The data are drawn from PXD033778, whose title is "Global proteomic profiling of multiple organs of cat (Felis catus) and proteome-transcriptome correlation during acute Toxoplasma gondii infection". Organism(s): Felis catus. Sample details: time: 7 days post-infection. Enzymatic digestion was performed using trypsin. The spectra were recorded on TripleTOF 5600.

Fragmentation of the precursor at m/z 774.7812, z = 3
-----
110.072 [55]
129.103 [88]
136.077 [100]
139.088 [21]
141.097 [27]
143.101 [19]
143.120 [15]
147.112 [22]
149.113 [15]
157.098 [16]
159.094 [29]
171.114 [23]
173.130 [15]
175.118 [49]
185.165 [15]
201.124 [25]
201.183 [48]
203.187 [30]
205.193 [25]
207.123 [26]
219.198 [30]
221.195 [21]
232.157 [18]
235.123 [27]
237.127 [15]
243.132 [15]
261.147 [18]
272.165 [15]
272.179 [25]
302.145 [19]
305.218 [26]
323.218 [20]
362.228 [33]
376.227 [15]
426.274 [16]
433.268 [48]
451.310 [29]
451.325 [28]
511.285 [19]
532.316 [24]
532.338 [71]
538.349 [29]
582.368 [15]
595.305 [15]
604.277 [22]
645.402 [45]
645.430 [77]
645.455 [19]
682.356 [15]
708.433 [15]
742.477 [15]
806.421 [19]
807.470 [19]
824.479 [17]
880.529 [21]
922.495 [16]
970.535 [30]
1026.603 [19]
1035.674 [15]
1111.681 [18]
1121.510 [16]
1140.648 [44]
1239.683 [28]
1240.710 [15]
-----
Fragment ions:
y1 +K[+304.2054]: 451.325
y2 +S: 538.349
y6: 970.535
b1 +[+304.2054]-G: 362.228
b2 +A: 433.268
b3 +V: 532.338
b4 +L: 645.430
b5 +P: 742.477
b7 +HF: 1026.603
b8 +N: 1140.648
Imm-H: 110.072
Likeliest peptide: [+304.2054]-GAVLPHFNVLFDGLSK[+304.2054] [near certain, 99%]
Monoisotopic mass: 2321.3357 Da; Mass error: -6.0 ppm; Share of listed intensity explained: 26%; Backbone bonds with an ion: 10 of 15; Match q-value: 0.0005; Source protein: Protein VAC14 homolog (VAC14, A0ABI7WB28); Residues: 126-141; Measured neutral mass: 2321.322 Da